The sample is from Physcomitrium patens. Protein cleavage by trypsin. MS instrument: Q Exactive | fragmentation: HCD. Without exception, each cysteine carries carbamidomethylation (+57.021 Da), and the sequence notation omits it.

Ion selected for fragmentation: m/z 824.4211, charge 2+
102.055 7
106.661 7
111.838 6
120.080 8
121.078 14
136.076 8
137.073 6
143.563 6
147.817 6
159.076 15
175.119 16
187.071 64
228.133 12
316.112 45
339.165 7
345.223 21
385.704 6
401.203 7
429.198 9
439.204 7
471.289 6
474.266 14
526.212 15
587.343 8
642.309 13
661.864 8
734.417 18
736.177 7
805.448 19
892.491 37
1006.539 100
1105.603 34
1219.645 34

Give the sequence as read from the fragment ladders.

Charge 2+ and m/z 824.4211 put the neutral mass of the precursor at 1646.828 Da.

y series from the C-terminal end, starting value H2O + H+ (19.018):
y1 175.119: +156.101 = R
y3 345.223: +170.104 = possibly A + V, or G + L/I
y4 474.266: +129.043 = E
y5 587.343: +113.077 = L/I
y6 734.417: +147.074 = F
y7 805.448: +71.031 = A
y8 892.491: +87.043 = S
y9 1006.539: +114.048 = N
y10 1105.603: +99.064 = V
y11 1219.645: +114.042 = N
Subtract the last y ion from the whole peptide (MH+): 428.19 = residues left unassigned

b series, read from the N-terminus, starting from a proton (1.007):
b? 187.071: +186.064 = possibly W, or A + D, or E + G
b? 316.112: +129.041 = E
b? 429.198: +113.086 = L/I
b? 642.309: +213.111 = possibly G + R, or N + V

Reading, N- to C-terminus: {186.064}ELNVNSAFLE{170.104}R (unresolved stretches are given as masses). Any L could be I.

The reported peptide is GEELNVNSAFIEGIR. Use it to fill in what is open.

186.064: GE, 186.064 by calculation
170.104: GI, 170.106 by calculation
Whole peptide: calculated 1646.826 Da, measured 1646.828.

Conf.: almost certain
Annotation: imm E (102.055), imm F (120.080), a2 (159.076), y1 (175.119), b2 (187.071), LN internal (228.133), b3 (316.112), y3 (345.223), a4 (401.203), b4 (429.198), y4 (474.266), b5-NH3 (526.212), y5 (587.343), b6 (642.309), y6 (734.417), y7 (805.448), y8 (892.491), y9 (1006.539), y10 (1105.603), y11 (1219.645)